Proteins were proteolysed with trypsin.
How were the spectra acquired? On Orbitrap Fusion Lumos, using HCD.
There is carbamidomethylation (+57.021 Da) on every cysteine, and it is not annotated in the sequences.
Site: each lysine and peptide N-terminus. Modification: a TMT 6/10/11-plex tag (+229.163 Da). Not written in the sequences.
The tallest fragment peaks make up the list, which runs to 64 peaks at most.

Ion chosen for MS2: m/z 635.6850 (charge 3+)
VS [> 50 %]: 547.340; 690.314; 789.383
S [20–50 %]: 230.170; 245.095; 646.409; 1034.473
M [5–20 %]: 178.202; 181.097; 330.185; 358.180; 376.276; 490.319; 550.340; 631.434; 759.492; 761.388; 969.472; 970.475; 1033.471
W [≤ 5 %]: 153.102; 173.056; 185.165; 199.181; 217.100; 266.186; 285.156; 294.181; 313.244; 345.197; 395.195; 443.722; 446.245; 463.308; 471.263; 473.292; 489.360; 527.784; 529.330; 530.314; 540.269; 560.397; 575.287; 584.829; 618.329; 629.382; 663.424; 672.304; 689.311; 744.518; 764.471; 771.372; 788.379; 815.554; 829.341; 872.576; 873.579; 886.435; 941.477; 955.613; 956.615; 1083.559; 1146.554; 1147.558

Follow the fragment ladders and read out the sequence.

The precursor appears at m/z 635.6850 with charge 3+; its neutral mass is 1904.033 Da.

y series, reading in from the C-terminus, initial value water plus a proton (19.018):
y1 376.276: +357.258 = K(+229.16)
y2 490.319: +114.043 = N
y3 547.340: +57.021 = G
y4 646.409: +99.069 = V
y5 759.492: +113.083 = L/I
y6 872.576: +113.084 = L/I
From: last y ion; to: whole peptide (MH+); difference: 1032.46 = a gap of unknown composition

Start at 1.007 (a proton) and follow the b series from the N-terminus:
b1 345.197: +344.190 = D with the terminal +229.16
b2 446.245: +101.048 = T
b3 575.287: +129.042 = E
b4 690.314: +115.027 = D
b5 789.383: +99.069 = V
b6 886.435: +97.052 = P
b7 1033.471: +147.036 = M(+15.99)
b8 1146.554: +113.083 = L/I

We match the spectrum to DTEDVPM[+15.9949]ILVGNK, calculated mass 1904.033 Da. Caveat: nothing in these steps tells L from I.

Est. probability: 0.99
Peak identities:
  690.314 b_4+
  789.383 b_5+
  547.340 y_3+
  245.095 PM[+15.9949] internal
  646.409 y_4+
  230.170 tag ion
  1034.473 b_7+ isotope
  1033.471 b_7+
  376.276 y_1+
  759.492 y_5+
  490.319 y_2+
  358.180 PM[+15.9949]I internal
  970.475 b_7-CH4SO+ isotope
  761.388 a_5+
  969.472 b_7-CH4SO+
  575.287 b_3+
  873.579 y_6+ isotope
  872.576 y_6+
  886.435 b_6+
  771.372 b_5-H2O+
  345.197 b_1+
  530.314 y_3-NH3+
  446.245 b_2+
  471.263 PM[+15.9949]IL internal
  1146.554 b_8+
  217.100 PM[+15.9949]-CO internal
  473.292 y_2-NH3+
  672.304 b_4-H2O+
  629.382 y_4-NH3+
  529.330 y_3-H2O+
  956.615 y_7-CH4SO+ isotope
  955.613 y_7-CH4SO+